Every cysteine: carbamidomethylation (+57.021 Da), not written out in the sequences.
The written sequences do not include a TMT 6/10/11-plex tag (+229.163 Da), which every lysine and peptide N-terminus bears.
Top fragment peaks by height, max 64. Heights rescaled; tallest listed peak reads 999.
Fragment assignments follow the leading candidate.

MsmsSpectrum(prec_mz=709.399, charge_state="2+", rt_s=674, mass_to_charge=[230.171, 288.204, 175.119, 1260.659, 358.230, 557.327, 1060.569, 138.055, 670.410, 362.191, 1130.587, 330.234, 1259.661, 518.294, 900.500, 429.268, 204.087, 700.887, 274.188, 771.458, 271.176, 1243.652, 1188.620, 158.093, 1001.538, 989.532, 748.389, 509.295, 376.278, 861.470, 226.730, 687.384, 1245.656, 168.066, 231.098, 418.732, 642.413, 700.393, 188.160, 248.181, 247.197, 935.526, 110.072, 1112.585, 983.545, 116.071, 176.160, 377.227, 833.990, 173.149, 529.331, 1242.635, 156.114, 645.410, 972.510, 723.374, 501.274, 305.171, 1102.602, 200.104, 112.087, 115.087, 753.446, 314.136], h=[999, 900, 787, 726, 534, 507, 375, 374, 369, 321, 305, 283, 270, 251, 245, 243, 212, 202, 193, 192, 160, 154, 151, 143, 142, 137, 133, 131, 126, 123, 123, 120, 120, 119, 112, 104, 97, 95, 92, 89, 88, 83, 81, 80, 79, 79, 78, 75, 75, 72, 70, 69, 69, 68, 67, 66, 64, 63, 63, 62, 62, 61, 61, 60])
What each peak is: 175.119 -> y1 | 288.204 -> y2 | 518.294 -> y4 | 748.389 -> y6 | 861.470 -> y7 | 989.532 -> y8 | 1060.569 -> y9 | 358.230 -> b1 | 429.268 -> b2 | 557.327 -> b3 | 670.410 -> b4 | 771.458 -> b5 | 900.500 -> b6 | 1130.587 -> b8 | 158.093 -> y1-NH3 | 271.176 -> y2-NH3 | 972.510 -> y8-NH3 | 753.446 -> b5-H2O | 983.545 -> b7-H2O | 1112.585 -> b8-H2O | 330.234 -> a1 | 529.331 -> a3 | 642.413 -> a4 | 1102.602 -> a8 | 700.393 -> prec-H2O++ | 700.887 -> prec-NH3++ | 200.104 -> int(AQ) | 231.098 -> int(TE) | 112.087 -> immonium R-NH3 | 230.171 -> whole tag
Rank 1: QAQITETEIR
Posterior probability: 0.90
Modified residues: only the fixed ones; Elemental formula: C57[13C]4H105N16[15N]O21; Cleavages seen: 8 of 9; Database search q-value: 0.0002; From protein: Serine/threonine-protein phosphatase PP1 isozyme 6 (TOPP6, P48486); Location: 24-33; Residues the ladder does not order: T7-E8

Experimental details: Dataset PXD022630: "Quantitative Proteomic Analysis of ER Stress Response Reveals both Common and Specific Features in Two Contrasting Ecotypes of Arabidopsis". Sample origin: Arabidopsis thaliana. The sample: material: whole seedlings. Peptides were generated by digestion with trypsin. Spectra were recorded on Q Exactive using HCD fragmentation.